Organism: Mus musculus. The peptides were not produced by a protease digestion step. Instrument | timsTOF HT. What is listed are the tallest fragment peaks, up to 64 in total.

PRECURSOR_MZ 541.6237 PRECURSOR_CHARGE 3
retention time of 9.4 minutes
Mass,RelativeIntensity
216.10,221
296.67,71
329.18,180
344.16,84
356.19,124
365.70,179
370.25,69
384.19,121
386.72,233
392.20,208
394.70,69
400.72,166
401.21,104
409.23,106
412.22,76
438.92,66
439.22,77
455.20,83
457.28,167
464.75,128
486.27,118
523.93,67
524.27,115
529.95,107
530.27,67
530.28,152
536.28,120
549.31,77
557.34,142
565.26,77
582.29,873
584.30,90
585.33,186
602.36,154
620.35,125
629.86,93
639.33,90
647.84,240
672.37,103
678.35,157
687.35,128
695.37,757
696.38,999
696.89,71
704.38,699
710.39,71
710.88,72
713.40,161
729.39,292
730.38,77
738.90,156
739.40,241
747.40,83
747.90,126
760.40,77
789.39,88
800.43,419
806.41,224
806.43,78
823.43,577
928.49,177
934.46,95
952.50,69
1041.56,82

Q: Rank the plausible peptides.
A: SQLKSQGAQLKSYGQ
Certainty: 99%
Alternative assignments: none

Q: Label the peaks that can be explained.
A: 582.29: y5 | 695.37: y6 | 704.38: y13 2+ | 823.43: y7 | 800.43: b8 | 729.39: b7 | 739.40: b14 2+ M+1 | 647.84: y12 2+ | 806.41: y7-NH3 | 216.10: b2 | 392.20: b8-NH3 2+ | 585.33: b11 2+ | 329.18: b3 | 928.49: b9 | 457.28: b4 | 400.72: b8 2+ | 678.35: y6-NH3 | 738.90: b14 2+ | 464.75: b9 2+ | 356.19: b7-H2O 2+ | 401.21: internal-KSQG | 672.37: b6 | 934.46: y9-NH3 | 639.33: y12-NH3 2+ | 344.16: internal-SQGA | 1041.56: b10 | 565.26: y5-NH3 | 439.22: y8-NH3 2+ | 730.38: b14-NH3 2+ | 412.22: y7 2+ | 710.39: b13 2+ | 370.25: internal-QLK

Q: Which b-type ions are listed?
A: b2, b3, b4, b6, b7, b8, b9, b10, b11, b13 and b14.